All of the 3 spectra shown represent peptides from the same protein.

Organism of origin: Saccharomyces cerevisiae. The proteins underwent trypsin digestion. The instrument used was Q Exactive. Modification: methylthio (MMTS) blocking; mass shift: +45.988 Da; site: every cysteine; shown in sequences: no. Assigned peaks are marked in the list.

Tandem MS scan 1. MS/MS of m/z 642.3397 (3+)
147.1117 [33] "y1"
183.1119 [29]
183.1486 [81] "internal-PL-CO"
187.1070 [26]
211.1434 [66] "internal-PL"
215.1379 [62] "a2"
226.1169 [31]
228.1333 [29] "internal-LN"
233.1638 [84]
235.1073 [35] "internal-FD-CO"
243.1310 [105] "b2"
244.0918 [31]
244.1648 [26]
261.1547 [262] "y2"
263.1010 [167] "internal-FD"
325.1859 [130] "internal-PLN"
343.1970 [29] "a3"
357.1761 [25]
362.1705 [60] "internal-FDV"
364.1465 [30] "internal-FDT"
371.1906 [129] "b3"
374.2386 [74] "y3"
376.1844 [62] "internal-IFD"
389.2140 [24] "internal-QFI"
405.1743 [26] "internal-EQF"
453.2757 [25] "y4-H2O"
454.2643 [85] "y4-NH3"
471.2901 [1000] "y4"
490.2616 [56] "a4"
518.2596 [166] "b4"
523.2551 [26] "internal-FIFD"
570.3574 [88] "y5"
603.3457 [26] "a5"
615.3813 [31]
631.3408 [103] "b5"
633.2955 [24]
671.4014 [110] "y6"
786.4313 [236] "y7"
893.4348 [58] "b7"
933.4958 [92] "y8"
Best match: LEQFIFDVFDTVPLNK [0.99]

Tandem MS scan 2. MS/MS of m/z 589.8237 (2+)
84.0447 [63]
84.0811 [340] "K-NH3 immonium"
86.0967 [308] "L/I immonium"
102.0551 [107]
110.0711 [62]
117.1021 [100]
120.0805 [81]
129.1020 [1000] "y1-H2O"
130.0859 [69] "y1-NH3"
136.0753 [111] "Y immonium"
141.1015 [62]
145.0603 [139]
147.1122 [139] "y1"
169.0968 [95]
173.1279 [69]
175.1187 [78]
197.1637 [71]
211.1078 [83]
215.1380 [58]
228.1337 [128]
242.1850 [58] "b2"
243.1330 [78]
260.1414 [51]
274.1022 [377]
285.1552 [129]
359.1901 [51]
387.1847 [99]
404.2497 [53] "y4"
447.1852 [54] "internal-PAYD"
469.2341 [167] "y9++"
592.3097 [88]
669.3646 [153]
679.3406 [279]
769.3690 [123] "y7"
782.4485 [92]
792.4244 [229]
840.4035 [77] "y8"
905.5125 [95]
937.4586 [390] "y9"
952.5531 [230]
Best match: KIPAYDSVTGK [0.99]
Apparently also in the isolation window: SGELLSGEMKK, charge 2, m/z 589.81; its peaks: b2 145.0603, b3 274.1022, b4 387.1847, y5 592.3097, y6 679.3406, y7 792.4244, y8 905.5125

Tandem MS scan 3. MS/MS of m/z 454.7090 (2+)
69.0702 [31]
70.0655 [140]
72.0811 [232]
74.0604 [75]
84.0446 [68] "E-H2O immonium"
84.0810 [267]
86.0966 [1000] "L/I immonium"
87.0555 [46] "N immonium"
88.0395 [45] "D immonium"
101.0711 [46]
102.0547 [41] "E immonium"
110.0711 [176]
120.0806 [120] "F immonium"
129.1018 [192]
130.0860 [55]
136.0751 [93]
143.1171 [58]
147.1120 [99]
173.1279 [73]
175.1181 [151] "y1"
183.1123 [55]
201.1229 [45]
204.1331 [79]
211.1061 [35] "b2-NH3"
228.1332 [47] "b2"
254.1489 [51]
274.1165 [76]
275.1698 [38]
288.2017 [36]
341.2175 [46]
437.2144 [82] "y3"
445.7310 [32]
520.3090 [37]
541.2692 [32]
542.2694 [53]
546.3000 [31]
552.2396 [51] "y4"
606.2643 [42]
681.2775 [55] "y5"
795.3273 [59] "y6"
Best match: LNEDFDR [0.99]

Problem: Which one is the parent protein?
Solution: UDP-N-acetylglucosamine pyrophosphorylase (QRI1, P43123).

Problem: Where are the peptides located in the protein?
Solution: LNEDFDR (234-240), KIPAYDSVTGK (356-366), LEQFIFDVFDTVPLNK (378-393).

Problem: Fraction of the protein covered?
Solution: A total of 34 of 477 residues (7%).